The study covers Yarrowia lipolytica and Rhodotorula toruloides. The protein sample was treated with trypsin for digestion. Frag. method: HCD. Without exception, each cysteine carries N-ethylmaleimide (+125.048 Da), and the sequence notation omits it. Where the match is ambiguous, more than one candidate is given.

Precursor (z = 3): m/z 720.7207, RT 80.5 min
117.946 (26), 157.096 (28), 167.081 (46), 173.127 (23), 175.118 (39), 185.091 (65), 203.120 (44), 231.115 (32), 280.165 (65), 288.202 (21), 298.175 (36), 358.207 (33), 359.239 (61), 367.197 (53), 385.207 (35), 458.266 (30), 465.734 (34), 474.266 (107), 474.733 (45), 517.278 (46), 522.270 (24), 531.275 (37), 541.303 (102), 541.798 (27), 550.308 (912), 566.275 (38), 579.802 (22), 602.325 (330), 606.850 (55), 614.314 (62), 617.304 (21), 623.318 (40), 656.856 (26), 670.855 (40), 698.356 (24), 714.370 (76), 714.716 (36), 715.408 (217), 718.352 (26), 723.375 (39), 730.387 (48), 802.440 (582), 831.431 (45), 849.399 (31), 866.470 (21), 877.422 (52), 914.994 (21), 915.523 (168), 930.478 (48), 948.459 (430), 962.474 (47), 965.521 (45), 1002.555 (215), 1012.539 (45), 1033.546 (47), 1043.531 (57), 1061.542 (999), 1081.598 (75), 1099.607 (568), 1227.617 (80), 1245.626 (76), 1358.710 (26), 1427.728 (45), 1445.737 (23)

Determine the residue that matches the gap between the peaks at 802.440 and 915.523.
Observed difference: 113.083. Matching residue: leucine or isoleucine (L/I). Residue mass: 113.084.

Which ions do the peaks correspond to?
175.118  y1
288.202  y2
359.239  y3
474.266  y4
602.325  y5
715.408  y6
358.207  y6²⁺
802.440  y7
915.523  y8
458.266  y8²⁺
1002.555  y9
1099.607  y10
550.308  y10²⁺
606.850  y11²⁺
866.470  y16²⁺
914.994  y17²⁺
965.521  y18²⁺
231.115  b2
566.275  b5
877.422  b8
948.459  b9
474.733  b9²⁺
1061.542  b10
531.275  b10²⁺
579.802  b11²⁺
1245.626  b12
623.318  b12²⁺
1358.710  b13
1445.737  b14
723.375  b14²⁺
1081.598  y10-H2O
541.303  y10-H2O²⁺
541.798  y10-NH3²⁺
1043.531  b10-H2O
522.270  b10-H2O²⁺
1227.617  b12-H2O
614.314  b12-H2O²⁺
670.855  b13-H2O²⁺
1427.728  b14-H2O
714.370  b14-H2O²⁺
203.120  a2
1033.546  a10
714.716  precursor-H2O³⁺
157.096  PS-CO internal
167.081  PS-H2O internal
185.091  PS internal
280.165  LPS-H2O internal
298.175  LPS internal
385.207  PSLS internal
617.304  PHPDVA internal

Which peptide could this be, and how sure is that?
- VMTPHPDVALPSLSIQDALR (99%)

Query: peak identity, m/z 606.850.
Ion y11²⁺ is the peak at m/z 606.850: the last 11 residues (LPSLSIQDALR), charge 2+.

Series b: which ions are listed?
b2, b5, b8, b9, b10, b11, b12, b13 and b14.

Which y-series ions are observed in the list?
y1, y2, y3, y4, y5, y6, y7, y8, y9, y10, y11, y16, y17 and y18.